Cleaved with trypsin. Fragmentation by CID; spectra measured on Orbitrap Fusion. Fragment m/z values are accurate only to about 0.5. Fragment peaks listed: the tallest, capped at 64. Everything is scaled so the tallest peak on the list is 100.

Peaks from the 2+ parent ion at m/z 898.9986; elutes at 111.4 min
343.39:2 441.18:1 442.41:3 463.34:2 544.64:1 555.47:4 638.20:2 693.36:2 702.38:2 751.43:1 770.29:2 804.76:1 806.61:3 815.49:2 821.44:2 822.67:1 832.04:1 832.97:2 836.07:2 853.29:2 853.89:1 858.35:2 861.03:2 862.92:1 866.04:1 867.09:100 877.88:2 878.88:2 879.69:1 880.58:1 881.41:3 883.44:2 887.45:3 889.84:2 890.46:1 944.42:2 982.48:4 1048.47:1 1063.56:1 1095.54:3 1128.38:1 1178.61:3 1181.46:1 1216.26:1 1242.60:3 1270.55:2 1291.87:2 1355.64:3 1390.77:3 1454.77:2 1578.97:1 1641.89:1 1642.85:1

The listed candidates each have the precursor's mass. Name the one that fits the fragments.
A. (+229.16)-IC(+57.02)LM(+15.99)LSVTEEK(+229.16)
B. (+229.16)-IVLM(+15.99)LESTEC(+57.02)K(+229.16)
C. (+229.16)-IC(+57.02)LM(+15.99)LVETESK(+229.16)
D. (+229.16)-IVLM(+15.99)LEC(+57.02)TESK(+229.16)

It is D, (+229.16)-IVLM(+15.99)LEC(+57.02)TESK(+229.16). How many b and y ions does each candidate match? 3 for A, 12 for B, 6 for C and 14 for D.

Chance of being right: 0.99
Interpreted peaks:
- 555.47: b3
- 982.48: y6
- 1242.60: y8
- 1095.54: y7
- 1355.64: y9
- 442.41: b2
- 815.49: b5
- 853.29: y5
- 463.34: y2
- 1454.77: y10
- 693.36: y4